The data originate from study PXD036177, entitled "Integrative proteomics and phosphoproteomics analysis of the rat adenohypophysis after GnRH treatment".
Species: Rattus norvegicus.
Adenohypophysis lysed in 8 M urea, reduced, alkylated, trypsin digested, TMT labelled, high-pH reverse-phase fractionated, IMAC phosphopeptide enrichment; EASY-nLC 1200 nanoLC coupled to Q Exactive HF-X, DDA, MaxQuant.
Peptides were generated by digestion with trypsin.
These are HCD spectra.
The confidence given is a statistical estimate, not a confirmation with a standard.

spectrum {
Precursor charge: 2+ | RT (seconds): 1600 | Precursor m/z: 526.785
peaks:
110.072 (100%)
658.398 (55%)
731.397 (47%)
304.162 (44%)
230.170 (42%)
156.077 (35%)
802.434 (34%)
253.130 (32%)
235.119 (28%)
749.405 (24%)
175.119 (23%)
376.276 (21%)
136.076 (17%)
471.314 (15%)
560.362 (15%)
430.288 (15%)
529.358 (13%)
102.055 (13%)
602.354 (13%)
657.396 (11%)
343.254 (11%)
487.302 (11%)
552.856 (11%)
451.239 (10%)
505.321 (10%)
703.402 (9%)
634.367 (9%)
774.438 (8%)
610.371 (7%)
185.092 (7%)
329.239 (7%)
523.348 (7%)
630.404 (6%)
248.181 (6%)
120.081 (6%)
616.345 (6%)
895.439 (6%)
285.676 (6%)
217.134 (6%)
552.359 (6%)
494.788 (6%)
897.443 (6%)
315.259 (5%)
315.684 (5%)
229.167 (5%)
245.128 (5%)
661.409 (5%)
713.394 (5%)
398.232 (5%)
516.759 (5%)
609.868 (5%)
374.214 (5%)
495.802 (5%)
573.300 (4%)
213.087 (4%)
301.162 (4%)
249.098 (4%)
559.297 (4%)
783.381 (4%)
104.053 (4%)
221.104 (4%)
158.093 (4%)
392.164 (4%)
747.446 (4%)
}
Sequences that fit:
- [+229.1629]-ISGFDER	99%
Modified residues: a TMT 6/10/11-plex tag on the N-terminus | Explained intensity: 27% | Backbone bonds with an ion: 4 of 6 | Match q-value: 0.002 | Neutral mass: 1051.555 Da
Peak annotations:
immonium E 102.055
immonium F 120.081
y(1)-NH3 158.093
y(1) 175.119
tag ion 230.170
y(2) 304.162
a(1) 315.259
b(1) 343.254
b(2) 430.288
b(5)-H2O 731.397
b(5) 749.405